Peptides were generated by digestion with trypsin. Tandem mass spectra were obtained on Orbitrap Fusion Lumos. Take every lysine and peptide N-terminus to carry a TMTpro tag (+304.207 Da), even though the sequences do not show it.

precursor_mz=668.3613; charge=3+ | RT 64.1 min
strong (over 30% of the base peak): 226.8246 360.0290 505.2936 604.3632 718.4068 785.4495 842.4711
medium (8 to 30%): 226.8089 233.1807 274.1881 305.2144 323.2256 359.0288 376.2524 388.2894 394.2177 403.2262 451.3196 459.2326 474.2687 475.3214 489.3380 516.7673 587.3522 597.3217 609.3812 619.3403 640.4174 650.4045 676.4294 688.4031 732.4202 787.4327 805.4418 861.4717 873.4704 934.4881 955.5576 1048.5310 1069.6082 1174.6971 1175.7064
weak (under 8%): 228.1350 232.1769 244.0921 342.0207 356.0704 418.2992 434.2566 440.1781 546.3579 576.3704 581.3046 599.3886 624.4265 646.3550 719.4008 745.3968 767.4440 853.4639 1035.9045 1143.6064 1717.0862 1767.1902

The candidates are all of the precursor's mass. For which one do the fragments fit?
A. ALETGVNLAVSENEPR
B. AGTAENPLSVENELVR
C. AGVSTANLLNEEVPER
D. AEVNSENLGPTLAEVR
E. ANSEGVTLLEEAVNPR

Option D, AEVNSENLGPTLAEVR.

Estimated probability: 0.99
Marked peaks: {"y8": 842.4711, "b2": 505.2936, "y7": 785.4495, "b3": 604.3632, "b4": 718.4068, "tag ion": 305.2144, "b1": 376.2524, "y4": 474.2687, "b7": 1048.5310, "y10": 1069.6082, "y2": 274.1881, "b6": 934.4881, "b5-H2O": 787.4327, "b5": 805.4418, "y3": 403.2262, "y5": 587.3522, "y6": 688.4031, "y9": 955.5576, "b8-H2O": 1143.6064, "NL internal": 228.1350, "EN internal": 244.0921, "y7-H2O": 767.4440, "a3": 576.3704}